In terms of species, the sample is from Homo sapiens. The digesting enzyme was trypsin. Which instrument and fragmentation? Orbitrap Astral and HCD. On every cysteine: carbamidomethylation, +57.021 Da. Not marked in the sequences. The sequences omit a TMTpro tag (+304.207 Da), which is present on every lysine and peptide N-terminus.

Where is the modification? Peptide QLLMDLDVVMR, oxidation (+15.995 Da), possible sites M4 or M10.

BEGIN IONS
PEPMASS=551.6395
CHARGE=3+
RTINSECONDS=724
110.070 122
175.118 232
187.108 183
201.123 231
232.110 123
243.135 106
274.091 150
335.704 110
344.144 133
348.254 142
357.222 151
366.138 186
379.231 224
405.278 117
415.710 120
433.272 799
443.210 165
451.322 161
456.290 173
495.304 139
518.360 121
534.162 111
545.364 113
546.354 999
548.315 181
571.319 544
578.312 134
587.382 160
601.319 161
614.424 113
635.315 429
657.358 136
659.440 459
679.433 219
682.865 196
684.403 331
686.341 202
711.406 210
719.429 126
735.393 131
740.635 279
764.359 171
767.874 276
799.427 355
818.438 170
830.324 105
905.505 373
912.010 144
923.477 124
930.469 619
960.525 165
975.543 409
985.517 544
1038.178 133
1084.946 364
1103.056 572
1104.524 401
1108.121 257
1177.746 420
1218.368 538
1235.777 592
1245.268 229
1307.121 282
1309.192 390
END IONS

The site is M10, and the peptide is written QLLMDLDVVM(ox)R. y5 at 635.315 and b5 at 905.505 can be explained by M10 but not by M4.

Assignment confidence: confident, 99%
What each peak is:
ion	m/z
y1	175.118
int DLD	344.144
y3-64	357.222
a1	405.278
b1	433.272
int DLDV	443.210
y4-64	456.290
a2	518.360
b2	546.354
y5-64	571.319
y5	635.315
b3	659.440
y6-64	684.403
y7-64	799.427
b5	905.505
y8-64	930.469